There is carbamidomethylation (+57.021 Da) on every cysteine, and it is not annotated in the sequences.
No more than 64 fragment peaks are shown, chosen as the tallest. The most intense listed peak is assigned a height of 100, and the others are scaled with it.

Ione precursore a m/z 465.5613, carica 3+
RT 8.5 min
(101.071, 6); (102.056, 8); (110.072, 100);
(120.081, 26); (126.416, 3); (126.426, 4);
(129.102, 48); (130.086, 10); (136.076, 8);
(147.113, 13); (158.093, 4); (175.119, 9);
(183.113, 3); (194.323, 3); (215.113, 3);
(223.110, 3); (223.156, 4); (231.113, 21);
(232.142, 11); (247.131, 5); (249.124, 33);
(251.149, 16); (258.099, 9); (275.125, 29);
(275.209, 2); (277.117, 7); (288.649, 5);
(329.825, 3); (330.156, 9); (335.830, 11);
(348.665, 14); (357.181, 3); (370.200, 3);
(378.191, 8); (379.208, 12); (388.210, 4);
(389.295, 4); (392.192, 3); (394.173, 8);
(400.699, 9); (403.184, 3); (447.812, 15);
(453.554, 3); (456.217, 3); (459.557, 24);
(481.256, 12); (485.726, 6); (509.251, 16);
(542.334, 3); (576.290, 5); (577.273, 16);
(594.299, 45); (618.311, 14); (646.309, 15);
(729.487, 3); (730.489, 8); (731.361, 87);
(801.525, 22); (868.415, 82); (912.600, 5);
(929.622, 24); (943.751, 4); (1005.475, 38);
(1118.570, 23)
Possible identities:
  EFLHHHQSFGR (0.99)
Modified residues: none | Formula: C63H87N21O16 | Monoisotopic mass: 1393.6640 Da | Error: -1.4 ppm | Explained intensity: 69% | Backbone bonds with an ion: 8 of 10 | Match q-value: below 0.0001
Fragment matches:
(101.071, 6) <Imm-Q>; (102.056, 8) <a1>; (110.072, 100) <Imm-H>;
(120.081, 26) <Imm-F>; (126.416, 3) <unassigned>; (126.426, 4) <unassigned>;
(129.102, 48) <unassigned>; (130.086, 10) <unassigned>; (136.076, 8) <unassigned>;
(147.113, 13) <unassigned>; (158.093, 4) <y1-NH3>; (175.119, 9) <y1>;
(183.113, 3) <unassigned>; (194.323, 3) <unassigned>; (215.113, 3) <y2-NH3>;
(223.110, 3) <unassigned>; (223.156, 4) <int LH-CO>; (231.113, 21) <unassigned>;
(232.142, 11) <y2>; (247.131, 5) <int HH-CO>; (249.124, 33) <a2>;
(251.149, 16) <int LH>; (258.099, 9) <unassigned>; (275.125, 29) <int HH>;
(275.209, 2) <unassigned>; (277.117, 7) <b2>; (288.649, 5) <y5-H2O²⁺>;
(329.825, 3) <unassigned>; (330.156, 9) <unassigned>; (335.830, 11) <y8³⁺>;
(348.665, 14) <unassigned>; (357.181, 3) <y6-H2O²⁺>; (370.200, 3) <unassigned>;
(378.191, 8) <unassigned>; (379.208, 12) <y3>; (388.210, 4) <int LHH>;
(389.295, 4) <unassigned>; (392.192, 3) <b6-H2O²⁺>; (394.173, 8) <unassigned>;
(400.699, 9) <unassigned>; (403.184, 3) <int HHQ>; (447.812, 15) <unassigned>;
(453.554, 3) <unassigned>; (456.217, 3) <b7-H2O²⁺>; (459.557, 24) <precursor-H2O³⁺>;
(481.256, 12) <unassigned>; (485.726, 6) <unassigned>; (509.251, 16) <b4-H2O>;
(542.334, 3) <unassigned>; (576.290, 5) <y5-H2O>; (577.273, 16) <y5-NH3>;
(594.299, 45) <y5>; (618.311, 14) <unassigned>; (646.309, 15) <b5-H2O>;
(729.487, 3) <unassigned>; (730.489, 8) <unassigned>; (731.361, 87) <y6>;
(801.525, 22) <unassigned>; (868.415, 82) <y7>; (912.600, 5) <unassigned>;
(929.622, 24) <unassigned>; (943.751, 4) <unassigned>; (1005.475, 38) <y8>;
(1118.570, 23) <y9>

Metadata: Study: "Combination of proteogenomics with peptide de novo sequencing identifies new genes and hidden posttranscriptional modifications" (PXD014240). The biological material was derived from Sordaria macrospora. Conditions of this sample: strain: R19027 (wild type); genotype: wild type; genome: PRJNA391581; material: mycelium; time: 7 days; medium: BMM liquid medium; method: trypsin digestion, pH 8. The protein sample was treated with trypsin for digestion.